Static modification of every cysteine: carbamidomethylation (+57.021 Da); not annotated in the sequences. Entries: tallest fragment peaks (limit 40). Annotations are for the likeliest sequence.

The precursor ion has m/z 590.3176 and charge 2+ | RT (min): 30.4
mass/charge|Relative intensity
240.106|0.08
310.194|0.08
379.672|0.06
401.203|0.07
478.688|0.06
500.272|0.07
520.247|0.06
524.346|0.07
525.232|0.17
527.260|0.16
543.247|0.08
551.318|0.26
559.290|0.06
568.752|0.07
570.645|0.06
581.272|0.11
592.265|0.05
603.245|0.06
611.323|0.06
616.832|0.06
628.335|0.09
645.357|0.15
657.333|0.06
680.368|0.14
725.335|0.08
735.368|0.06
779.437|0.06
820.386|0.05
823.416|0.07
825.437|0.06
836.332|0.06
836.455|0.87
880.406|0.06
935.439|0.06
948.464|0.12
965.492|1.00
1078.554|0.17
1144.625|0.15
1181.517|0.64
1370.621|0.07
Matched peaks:
- b4, 401.203
- b5, 500.272
- y4, 551.318
- y5, 680.368
- y6, 779.437
- y7, 836.455
- y8-17, 948.464
- y8, 965.492
Likeliest peptide: TLEGVEQIYK
P(correct): 0.99
Alternative assignments: none found
Modified residues: none
Theoretical neutral mass: 1178.6183 Da
Error: +2.0 ppm
Bond coverage: 5 of 9

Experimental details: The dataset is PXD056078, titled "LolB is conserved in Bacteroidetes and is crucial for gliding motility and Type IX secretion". Species: Flavobacterium johnsoniae. The peptides come from proteins digested with trypsin. The instrument in this experiment was timsTOF Pro.